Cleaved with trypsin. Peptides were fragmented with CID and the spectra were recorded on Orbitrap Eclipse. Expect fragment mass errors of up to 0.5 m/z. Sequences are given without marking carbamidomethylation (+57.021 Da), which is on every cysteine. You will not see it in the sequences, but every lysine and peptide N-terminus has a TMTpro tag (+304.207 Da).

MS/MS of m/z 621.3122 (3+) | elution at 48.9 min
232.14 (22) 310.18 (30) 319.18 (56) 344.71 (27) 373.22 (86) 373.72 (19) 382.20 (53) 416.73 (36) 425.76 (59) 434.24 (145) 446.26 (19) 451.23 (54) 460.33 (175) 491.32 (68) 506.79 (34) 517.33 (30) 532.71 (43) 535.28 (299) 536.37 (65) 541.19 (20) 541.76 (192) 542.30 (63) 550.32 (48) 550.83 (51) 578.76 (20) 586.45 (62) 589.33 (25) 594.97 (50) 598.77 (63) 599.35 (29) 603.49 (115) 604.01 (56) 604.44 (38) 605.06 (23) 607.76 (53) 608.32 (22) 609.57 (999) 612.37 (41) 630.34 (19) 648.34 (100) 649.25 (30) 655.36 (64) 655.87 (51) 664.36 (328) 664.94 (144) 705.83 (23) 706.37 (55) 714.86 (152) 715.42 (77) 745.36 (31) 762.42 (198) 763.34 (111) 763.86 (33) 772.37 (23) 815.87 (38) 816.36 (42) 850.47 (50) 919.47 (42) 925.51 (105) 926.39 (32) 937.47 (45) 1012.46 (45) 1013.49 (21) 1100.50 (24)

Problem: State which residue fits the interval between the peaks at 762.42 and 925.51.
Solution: Delta = 163.09; match: tyrosine (Y) (residue mass 163.06).

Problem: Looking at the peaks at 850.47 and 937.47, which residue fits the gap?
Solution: The spacing comes out at 87.00. That corresponds to serine (S), residue mass 87.03.

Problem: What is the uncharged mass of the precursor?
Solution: First m/z − 1.00728, then × 3: 1860.915 Da.

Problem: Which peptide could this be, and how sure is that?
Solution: SVQSGSSYNLTDSGR (confidence 0.99)

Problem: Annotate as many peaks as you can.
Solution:
m/z 664.36: b(10)(2+)
m/z 535.28: y(5)
m/z 762.42: y(7)
m/z 460.33: b(7)-18(2+)
m/z 714.86: b(11)(2+)
m/z 434.24: y(4)
m/z 925.51: y(8)
m/z 648.34: y(6)
m/z 491.32: b(2)
m/z 536.37: y(5) 13C
m/z 319.18: y(3)
m/z 706.37: b(4)
m/z 607.76: b(9)(2+)
m/z 850.47: b(6)
m/z 550.32: y(10)(2+)
m/z 1012.46: y(9)
m/z 937.47: b(7)
m/z 919.47: b(7)-18
m/z 815.87: b(13)(2+)
m/z 506.79: y(9)(2+)
m/z 926.39: y(8) 13C
m/z 517.33: y(5)-18
m/z 649.25: y(6) 13C
m/z 1100.50: b(8)
m/z 772.37: b(12)(2+)
m/z 232.14: y(2)
m/z 1013.49: y(9) 13C
m/z 578.76: y(11)(2+)

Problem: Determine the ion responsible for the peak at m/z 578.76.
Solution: It is y(11)(2+) at m/z 578.76: the last 11 residues (GSSYNLTDSGR), charge 2+.

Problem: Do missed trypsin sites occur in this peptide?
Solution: None were missed.

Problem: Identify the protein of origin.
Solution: Neutral metalloproteinase (KY5_5586c, A0A291QGJ2), residues 243 to 257.